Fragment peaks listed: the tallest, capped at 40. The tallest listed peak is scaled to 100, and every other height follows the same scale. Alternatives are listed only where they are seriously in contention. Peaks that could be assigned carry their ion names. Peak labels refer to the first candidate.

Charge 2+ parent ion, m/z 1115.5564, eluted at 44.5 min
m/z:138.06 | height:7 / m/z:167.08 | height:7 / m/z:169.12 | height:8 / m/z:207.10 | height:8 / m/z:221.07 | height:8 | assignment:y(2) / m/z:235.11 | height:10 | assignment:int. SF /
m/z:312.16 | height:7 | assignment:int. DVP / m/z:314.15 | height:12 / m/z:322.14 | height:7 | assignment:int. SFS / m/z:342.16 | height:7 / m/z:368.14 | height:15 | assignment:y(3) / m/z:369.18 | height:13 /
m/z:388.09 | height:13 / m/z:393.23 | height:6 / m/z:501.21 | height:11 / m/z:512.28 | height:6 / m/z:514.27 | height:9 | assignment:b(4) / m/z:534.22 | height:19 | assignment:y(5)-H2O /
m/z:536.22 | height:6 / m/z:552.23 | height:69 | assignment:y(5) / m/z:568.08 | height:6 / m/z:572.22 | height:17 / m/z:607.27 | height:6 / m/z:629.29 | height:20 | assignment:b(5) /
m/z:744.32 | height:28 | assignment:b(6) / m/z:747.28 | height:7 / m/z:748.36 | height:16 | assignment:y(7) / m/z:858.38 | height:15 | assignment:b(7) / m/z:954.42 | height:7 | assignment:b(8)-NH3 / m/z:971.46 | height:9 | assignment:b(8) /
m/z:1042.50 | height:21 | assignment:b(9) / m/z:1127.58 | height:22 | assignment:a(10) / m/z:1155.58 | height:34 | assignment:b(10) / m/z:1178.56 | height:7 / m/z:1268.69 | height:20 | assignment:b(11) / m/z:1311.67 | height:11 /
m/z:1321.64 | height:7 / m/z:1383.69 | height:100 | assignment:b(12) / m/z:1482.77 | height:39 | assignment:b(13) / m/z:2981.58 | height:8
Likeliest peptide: DIREDDNIAIIDVPVPSFSD (0.99)
Modified residues: none | Molecular formula: C97H152N24O36 | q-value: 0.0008 | Species: Homo sapiens

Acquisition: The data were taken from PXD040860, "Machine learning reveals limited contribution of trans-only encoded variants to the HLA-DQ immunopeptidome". Organism: Homo sapiens. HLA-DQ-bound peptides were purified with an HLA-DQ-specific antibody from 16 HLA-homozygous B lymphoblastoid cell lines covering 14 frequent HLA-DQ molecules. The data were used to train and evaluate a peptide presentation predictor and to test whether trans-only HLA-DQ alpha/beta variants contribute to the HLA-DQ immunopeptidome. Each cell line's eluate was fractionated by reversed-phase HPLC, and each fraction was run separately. Conditions of this sample: run type: fraction series; strain: IHW09063; material: HLA-homozygous B lymphoblastoid cells; medium: RPMI with 15% fetal bovine serum and sodium pyruvate; extract: HLA-DQ-bound peptides (SPVL3 antibody affinity eluate); fraction: RP-HPLC fraction 25. The peptides were analyzed without enzymatic digestion. Tandem mass spectra were obtained on TripleTOF 5600.